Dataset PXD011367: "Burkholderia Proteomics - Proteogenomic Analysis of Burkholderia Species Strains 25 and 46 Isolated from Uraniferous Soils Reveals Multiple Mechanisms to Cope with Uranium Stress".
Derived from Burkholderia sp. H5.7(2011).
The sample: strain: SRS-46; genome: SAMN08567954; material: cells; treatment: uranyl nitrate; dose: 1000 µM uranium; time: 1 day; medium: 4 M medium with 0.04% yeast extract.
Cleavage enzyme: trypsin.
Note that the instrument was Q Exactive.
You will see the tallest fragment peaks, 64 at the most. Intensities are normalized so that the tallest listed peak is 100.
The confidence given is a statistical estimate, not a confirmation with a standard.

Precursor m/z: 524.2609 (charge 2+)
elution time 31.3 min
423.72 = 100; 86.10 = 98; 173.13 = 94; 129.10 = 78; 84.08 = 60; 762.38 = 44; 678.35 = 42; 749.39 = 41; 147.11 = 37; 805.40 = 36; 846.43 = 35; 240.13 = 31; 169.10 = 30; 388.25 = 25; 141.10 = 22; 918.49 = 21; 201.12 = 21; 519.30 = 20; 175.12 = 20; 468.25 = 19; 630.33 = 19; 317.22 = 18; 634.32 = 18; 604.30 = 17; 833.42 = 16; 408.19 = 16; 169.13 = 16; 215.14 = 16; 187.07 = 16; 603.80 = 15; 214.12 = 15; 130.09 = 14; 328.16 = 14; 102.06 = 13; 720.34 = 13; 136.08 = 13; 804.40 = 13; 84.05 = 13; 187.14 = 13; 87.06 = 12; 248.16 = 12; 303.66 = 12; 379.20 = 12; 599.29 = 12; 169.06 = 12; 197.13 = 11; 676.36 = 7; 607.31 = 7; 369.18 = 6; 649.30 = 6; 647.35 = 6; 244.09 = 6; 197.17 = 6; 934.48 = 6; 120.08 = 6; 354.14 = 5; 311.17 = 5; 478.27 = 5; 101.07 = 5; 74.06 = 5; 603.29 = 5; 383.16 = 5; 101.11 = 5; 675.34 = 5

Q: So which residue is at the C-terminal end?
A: Lysine, symbol K.

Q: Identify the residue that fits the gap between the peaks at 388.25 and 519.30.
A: The gap amounts to 131.05; the matching residue is methionine (M) at residue mass 131.04.

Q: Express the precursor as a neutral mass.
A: 1046.507 Da, i.e. (m/z − 1.00728) × 2.

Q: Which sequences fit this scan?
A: EGVDQMAGLK
How sure: high
Other candidates: none found

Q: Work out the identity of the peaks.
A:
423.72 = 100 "?"; 86.10 = 98 "L/I immonium"; 173.13 = 94 "?"; 129.10 = 78 "y1-H2O+"; 84.08 = 60 "K-NH3 immonium"; 762.38 = 44 "y7+"; 678.35 = 42 "?"; 749.39 = 41 "?"; 147.11 = 37 "y1+"; 805.40 = 36 "?"; 846.43 = 35 "?"; 240.13 = 31 "?"; 169.10 = 30 "?"; 388.25 = 25 "y4+"; 141.10 = 22 "?"; 918.49 = 21 "?"; 201.12 = 21 "?"; 519.30 = 20 "y5+"; 175.12 = 20 "?"; 468.25 = 19 "?"; 630.33 = 19 "y6-NH3+"; 317.22 = 18 "y3+"; 634.32 = 18 "?"; 604.30 = 17 "?"; 833.42 = 16 "?"; 408.19 = 16 "?"; 169.13 = 16 "?"; 215.14 = 16 "?"; 187.07 = 16 "b2+"; 603.80 = 15 "?"; 214.12 = 15 "?"; 130.09 = 14 "y1-NH3+"; 328.16 = 14 "?"; 102.06 = 13 "a1+"; 720.34 = 13 "?"; 136.08 = 13 "?"; 804.40 = 13 "?"; 84.05 = 13 "E-H2O immonium"; 187.14 = 13 "?"; 87.06 = 12 "?"; 248.16 = 12 "?"; 303.66 = 12 "?"; 379.20 = 12 "?"; 599.29 = 12 "?"; 169.06 = 12 "b2-H2O+"; 197.13 = 11 "?"; 676.36 = 7 "?"; 607.31 = 7 "?"; 369.18 = 6 "?"; 649.30 = 6 "?"; 647.35 = 6 "y6+"; 244.09 = 6 "?"; 197.17 = 6 "?"; 934.48 = 6 "?"; 120.08 = 6 "?"; 354.14 = 5 "?"; 311.17 = 5 "?"; 478.27 = 5 "?"; 101.07 = 5 "Q immonium"; 74.06 = 5 "?"; 603.29 = 5 "?"; 383.16 = 5 "b4-H2O+"; 101.11 = 5 "K immonium"; 675.34 = 5 "?"

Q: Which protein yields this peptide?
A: Succinate dehydrogenase flavoprotein subunit (DPR02_30330, A0AAQ0FAA4, Burkholderia cepacia), residues 485 to 494; it is shared, with other genes numbering 4.

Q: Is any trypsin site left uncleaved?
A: No.